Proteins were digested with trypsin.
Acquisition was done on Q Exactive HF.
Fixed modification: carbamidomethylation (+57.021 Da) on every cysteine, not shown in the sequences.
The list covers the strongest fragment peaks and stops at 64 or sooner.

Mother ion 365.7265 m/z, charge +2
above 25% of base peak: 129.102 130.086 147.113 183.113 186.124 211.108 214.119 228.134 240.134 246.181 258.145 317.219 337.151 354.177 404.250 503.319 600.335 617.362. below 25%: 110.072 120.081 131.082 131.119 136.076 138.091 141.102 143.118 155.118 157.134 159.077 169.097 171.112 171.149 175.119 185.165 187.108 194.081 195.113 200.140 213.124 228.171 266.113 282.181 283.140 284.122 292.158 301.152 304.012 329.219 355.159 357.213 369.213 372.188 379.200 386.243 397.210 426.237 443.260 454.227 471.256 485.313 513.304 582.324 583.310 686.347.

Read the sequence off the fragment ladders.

Precursor neutral mass is 729.438 Da (m/z 365.7265, charge state 2+).

The y series goes from the C-terminus, and its starting value is water plus a proton (19.018):
y1 147.113: +128.095 = K
y(n) 404.250: +257.137 = a gap that may be E + K, or R + T (this step gives no order)
y(n) 503.319: +99.069 = V
y(n) 617.362: +114.043 = maybe N, or G + G
Difference between MH+ and the last y ion: 113.08 = L/I

We read the b series from the N-terminus, starting from a proton (1.007):
b2 171.112: +170.105 = a gap that may be A + V, or G + L/I (this step gives no order)
b3 228.134: +57.022 = G

Joining the ladders at b 171.112 and y 617.362: 57.02 = G

So far the sequence reads LGGV[257.137]K, with masses in place of the unread parts. L stands for leucine or isoleucine, which have the same mass.

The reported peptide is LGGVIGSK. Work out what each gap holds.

257.137 = IGS (calculated 257.138)
The whole peptide comes to 729.438 Da, against 729.438 measured.

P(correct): 98%
Peak labels: y4 = 404.250; y7 = 617.362; y5 = 503.319; y1 = 147.113; y7-NH3 = 600.335; b3 = 228.134; y1-H2O = 129.102; internal-IGS-H2O = 240.134; y1-NH3 = 130.086; internal-GGV = 214.119; internal-IGS = 258.145; a3 = 200.140; a2 = 143.118; p-NH3++ = 357.213; b2 = 171.112; y5-H2O = 485.313; y4-H2O = 386.243